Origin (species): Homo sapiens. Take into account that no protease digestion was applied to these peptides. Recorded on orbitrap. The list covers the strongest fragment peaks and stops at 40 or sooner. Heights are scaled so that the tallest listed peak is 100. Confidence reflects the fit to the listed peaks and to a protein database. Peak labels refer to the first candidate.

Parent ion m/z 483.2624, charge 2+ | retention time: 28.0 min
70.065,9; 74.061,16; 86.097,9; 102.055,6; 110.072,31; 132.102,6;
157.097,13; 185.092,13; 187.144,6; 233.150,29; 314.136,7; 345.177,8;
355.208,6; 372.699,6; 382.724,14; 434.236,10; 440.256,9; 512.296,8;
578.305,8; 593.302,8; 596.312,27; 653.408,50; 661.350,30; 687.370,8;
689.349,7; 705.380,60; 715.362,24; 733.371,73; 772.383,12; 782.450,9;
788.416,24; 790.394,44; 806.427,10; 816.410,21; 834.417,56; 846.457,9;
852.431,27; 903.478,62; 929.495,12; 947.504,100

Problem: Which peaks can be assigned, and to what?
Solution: 132.102 = y1, 233.150 = y2, 355.208 = b3, 596.312 = b6, 733.371 = b7, 834.417 = b8, 593.302 = y6-H2O, 846.457 = y8-H2O, 578.305 = b6-H2O, 715.362 = b7-H2O, 816.410 = b8-H2O, 74.061 = a1, 705.380 = a7, 806.427 = a8, 70.065 = immonium P, 86.097 = immonium L/I, 110.072 = immonium H

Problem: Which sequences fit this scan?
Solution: TPRPGSHTI
Match confidence: near certain